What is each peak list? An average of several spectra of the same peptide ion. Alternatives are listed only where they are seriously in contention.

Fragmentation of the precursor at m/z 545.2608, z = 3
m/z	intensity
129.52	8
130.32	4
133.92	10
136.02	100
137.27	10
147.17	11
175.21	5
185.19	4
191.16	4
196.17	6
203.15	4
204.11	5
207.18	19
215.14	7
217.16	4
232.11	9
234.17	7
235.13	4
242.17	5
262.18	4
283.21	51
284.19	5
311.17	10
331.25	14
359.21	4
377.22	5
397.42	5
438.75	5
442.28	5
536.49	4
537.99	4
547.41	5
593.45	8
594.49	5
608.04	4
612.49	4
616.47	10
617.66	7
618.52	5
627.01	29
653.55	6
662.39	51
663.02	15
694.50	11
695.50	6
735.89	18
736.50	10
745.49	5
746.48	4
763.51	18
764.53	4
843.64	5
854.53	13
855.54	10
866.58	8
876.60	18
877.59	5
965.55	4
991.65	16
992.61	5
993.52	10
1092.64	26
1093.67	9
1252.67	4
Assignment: YFAC(cam)TDLFREPSK 99%
Modified residues: carbamidomethylation on C4 | Molecular formula: C74H108N18O22S | Monoisotopic mass: 1632.7606 Da | Share of listed intensity explained: 57% | Bonds covered: 10 of 12 | Order not shown by the fragments: Y1-F2, R9-E10
Annotated peaks: 136.02 = Imm-Y, 147.17 = y1, 217.16 = y2-NH3, 234.17 = y2, 283.21 = a2, 311.17 = b2, 331.25 = y3, 438.75 = y7^2+, 616.47 = y5, 627.01 = y10^2+, 662.39 = y11^2+, 745.49 = y6-H2O, 763.51 = y6, 764.53 = y6 isotope, 876.60 = y7, 877.59 = y7 isotope, 991.65 = y8, 992.61 = y8 isotope, 1092.64 = y9, 1093.67 = y9 isotope, 1252.67 = y10

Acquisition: The origin of the sample is Zea mays. Ion dissociation was performed by HCD. Fragment tolerance: 0.5 m/z.